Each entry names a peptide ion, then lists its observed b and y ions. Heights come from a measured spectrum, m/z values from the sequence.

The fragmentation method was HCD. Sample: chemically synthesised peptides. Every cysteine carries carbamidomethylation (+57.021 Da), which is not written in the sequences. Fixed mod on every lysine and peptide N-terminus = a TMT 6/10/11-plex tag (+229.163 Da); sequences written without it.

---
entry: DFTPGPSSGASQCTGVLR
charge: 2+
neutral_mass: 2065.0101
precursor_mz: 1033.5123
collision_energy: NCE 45
mzs: [175.119, 288.203, 345.197, 387.271, 444.293, 492.266, 545.341, 593.313, 705.371, 747.387, 920.462, 991.499, 1048.520, 1135.552, 1222.584, 1376.659, 1473.711]
intensities: [22, 3, 100, 2, 6, 27, 3, 16, 2, 5, 2, 1, 2, 2, 2, 1, 4]
label: ["y1", "y2", "b1", "y3", "y4", "b2", "y5", "b3", "y6", "b5", "y8", "y9", "y10", "y11", "y12", "y14", "y15"]

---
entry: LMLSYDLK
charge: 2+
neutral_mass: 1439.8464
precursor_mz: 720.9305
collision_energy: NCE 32
mzs: [343.254, 376.276, 474.295, 489.360, 587.379, 604.387, 674.411, 767.450, 837.474, 854.482, 952.501, 967.566, 1065.585, 1098.607]
intensities: [55, 32, 52, 100, 39, 18, 21, 17, 8, 51, 85, 32, 15, 50]
label: ["b1", "y1", "b2", "y2", "b3", "y3", "b4", "y4", "b5", "y5", "b6", "y6", "b7", "y7"]

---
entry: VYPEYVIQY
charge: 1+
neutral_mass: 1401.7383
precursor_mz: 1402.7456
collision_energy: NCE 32
mzs: [310.140, 329.239, 423.224, 492.302, 589.355, 718.397, 881.461, 911.451, 980.529, 1074.514, 1093.613, 1221.672]
intensities: [2, 55, 2, 93, 4, 52, 99, 7, 100, 5, 50, 20]
label: ["y2", "b1", "y3", "b2", "b3", "b4", "b5", "y7", "b6", "y8", "b7", "b8"]

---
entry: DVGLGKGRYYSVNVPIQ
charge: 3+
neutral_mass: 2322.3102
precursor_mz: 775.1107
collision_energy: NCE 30
mzs: [147.076, 260.160, 345.197, 357.213, 444.266, 456.282, 827.969, 877.504, 934.525, 984.059, 1089.128]
intensities: [15, 6, 12, 61, 3, 3, 6, 9, 100, 55, 3]
label: ["y1", "y2", "b1", "y3", "b2", "y4", "b11²⁺", "b12²⁺", "b13²⁺", "b14²⁺", "b16²⁺"]

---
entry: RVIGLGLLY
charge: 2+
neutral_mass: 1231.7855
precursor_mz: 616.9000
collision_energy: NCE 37
mzs: [182.081, 295.165, 328.226, 384.768, 386.271, 413.279, 469.821, 485.340, 526.363, 598.424, 655.445, 768.529, 825.551, 938.635, 1051.719]
intensities: [26, 29, 5, 6, 7, 72, 100, 3, 47, 4, 7, 8, 86, 74, 8]
label: ["y1", "y2", "b4²⁺", "b5²⁺", "b1", "b6²⁺", "b7²⁺", "b2", "b8²⁺", "b3", "b4", "b5", "b6", "b7", "b8"]

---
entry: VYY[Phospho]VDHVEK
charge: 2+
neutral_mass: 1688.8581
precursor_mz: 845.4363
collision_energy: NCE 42
mzs: [329.239, 371.226, 376.276, 492.302, 505.318, 543.747, 604.387, 681.321, 735.332, 741.446, 834.400, 856.473, 949.427, 955.541, 1086.486, 1314.597]
intensities: [100, 4, 65, 64, 69, 3, 39, 2, 39, 56, 16, 18, 56, 7, 17, 3]
label: ["b1", "y4²⁺", "y1", "b2", "y2", "b6²⁺", "y3", "y8²⁺", "b3", "y4", "b4", "y5", "b5", "y6", "b6", "b8"]